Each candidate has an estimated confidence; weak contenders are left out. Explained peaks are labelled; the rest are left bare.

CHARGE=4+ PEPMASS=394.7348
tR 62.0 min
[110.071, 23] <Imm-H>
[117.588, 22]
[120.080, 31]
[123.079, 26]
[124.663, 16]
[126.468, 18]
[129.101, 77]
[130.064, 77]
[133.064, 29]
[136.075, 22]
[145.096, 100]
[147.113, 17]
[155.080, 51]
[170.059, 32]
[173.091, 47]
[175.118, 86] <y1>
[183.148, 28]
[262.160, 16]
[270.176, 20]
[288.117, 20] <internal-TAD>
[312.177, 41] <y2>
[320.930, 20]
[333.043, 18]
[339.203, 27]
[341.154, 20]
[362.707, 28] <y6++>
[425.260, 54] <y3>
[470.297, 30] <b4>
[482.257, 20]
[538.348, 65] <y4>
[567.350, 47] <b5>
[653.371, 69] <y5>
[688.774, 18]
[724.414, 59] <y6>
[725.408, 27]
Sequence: LKIDPIATADLLHR
Confidence: high, 99%
Mods: none | Formula: C71H122N20O20 | Theoretical neutral mass: 1574.9144 Da | Explained intensity: 40% | Bonds covered: 8 of 13 | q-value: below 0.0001 | Organism: Nitrospira moscoviensis | Stretches of unproven order: L1-D4, I6-T8

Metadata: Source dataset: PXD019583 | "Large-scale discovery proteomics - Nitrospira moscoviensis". The sample comes from Nitrospira moscoviensis. Conditions of this sample: run type: fraction series; strain: M-1; genome: NZ_CP011801.1; material: cells; medium: NOB mineral salts medium with nitrite; setting: membrane bioreactor, steady state; extract: soluble protein fraction, high pH reversed-phase fractionated; fraction: high pH fraction 6. Proteolysis was carried out with trypsin. What were the spectra measured on? Q Exactive.